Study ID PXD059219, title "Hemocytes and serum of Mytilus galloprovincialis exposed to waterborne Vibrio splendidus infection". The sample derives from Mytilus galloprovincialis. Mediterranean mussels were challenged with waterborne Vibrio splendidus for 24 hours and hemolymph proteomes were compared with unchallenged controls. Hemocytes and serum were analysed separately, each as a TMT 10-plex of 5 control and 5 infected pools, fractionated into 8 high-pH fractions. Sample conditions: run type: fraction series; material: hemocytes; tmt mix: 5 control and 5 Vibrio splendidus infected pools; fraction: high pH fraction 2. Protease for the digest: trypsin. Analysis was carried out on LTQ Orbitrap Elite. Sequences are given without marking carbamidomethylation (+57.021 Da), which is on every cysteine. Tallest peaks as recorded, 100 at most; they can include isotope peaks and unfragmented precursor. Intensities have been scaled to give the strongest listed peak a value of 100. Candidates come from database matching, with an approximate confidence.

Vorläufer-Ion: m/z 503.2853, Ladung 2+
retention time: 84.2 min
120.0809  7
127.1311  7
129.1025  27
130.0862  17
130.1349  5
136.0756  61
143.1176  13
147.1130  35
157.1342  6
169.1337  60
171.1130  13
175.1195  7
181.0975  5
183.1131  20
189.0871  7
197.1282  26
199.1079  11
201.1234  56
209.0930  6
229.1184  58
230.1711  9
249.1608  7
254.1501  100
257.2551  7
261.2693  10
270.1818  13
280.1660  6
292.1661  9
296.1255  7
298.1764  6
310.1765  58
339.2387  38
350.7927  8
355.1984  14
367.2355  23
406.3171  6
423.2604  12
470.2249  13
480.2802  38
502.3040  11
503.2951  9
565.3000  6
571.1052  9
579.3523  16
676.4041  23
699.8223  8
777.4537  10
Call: IDTPVGLYK (confidence 0.70); LDTPVGLYK (confidence 0.30)
Leucine and isoleucine cannot be told apart here.
Neutral mass: 1004.556 Da
Annotated peaks (first sequence): 147.1130 (y1); 310.1765 (y2); 423.2604 (y3); 480.2802 (y4); 579.3523 (y5); 676.4041 (y6); 777.4537 (y7); 229.1184 (b2); 129.1025 (y1-H2O); 130.0862 (y1-NH3); 292.1661 (y2-H2O); 565.3000 (b6-H2O); 201.1234 (a2); 143.1176 (GL-CO internal); 169.1337 (PV-CO internal); 171.1130 (GL internal); 181.0975 (TP-H2O internal); 197.1282 (PV internal); 199.1079 (TP internal); 254.1501 (PVG internal); 270.1818 (VGL internal); 280.1660 (TPV-H2O internal); 298.1764 (TPV internal); 355.1984 (TPVG internal); 367.2355 (PVGL internal); 136.0756 (imm(Y))